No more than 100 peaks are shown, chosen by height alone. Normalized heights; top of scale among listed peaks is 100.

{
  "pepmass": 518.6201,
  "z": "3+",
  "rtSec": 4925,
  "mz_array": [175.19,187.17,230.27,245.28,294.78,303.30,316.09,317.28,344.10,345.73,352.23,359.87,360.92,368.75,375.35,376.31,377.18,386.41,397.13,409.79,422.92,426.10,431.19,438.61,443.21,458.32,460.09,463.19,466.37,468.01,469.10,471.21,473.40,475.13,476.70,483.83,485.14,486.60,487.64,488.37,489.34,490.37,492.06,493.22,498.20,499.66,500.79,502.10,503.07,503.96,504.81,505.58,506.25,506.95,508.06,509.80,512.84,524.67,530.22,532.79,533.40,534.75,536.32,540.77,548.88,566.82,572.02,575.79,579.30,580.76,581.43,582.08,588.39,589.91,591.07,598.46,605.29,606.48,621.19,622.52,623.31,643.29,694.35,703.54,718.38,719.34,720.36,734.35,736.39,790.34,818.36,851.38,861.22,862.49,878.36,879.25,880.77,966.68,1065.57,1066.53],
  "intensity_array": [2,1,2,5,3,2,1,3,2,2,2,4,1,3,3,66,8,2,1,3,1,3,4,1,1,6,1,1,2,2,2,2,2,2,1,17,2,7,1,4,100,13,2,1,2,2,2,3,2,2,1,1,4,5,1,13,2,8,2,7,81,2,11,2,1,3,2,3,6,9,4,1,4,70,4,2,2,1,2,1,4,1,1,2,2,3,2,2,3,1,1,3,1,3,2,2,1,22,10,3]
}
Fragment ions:
m/z 376.31: y1
m/z 489.34: y2
m/z 245.28: y2++
m/z 588.39: y3
m/z 294.78: y3++
m/z 409.79: y5++
m/z 509.80: y7++
m/z 536.32: b5
m/z 623.31: b6
m/z 736.39: b7
m/z 368.75: b7++
m/z 851.38: b8
m/z 483.83: b9++
m/z 1065.57: b10
m/z 533.40: b10++
m/z 589.91: b11++
m/z 605.29: b6-H2O
m/z 719.34: b7-NH3
m/z 580.76: b11-H2O++
m/z 524.67: b10-H2O++ or b10-NH3++
m/z 377.18: y1 13C
m/z 490.37: y2 13C
m/z 606.48: b6-H2O 13C
m/z 1066.53: b10 13C
Match: HNGNISLDDVIK[TMT6plex] (99%)
PTMs: a TMT 6/10/11-plex tag on K12
Chemical formula: C64[13C]4H113N18[15N]O22
Share of listed intensity explained: 70%
Cleavages seen: 7 of 11
Organism: Paratrimastix pyriformis
Precursor neutral mass: 1552.838 Da
Order not shown by the fragments: H1-I5

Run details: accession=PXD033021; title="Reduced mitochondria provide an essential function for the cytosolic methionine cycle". The sample derives from Paratrimastix pyriformis. The digest was prepared with trypsin. Precursors were fragmented using CID; instrument: Orbitrap Fusion. MS2 resolution: low (0.5 m/z tolerance).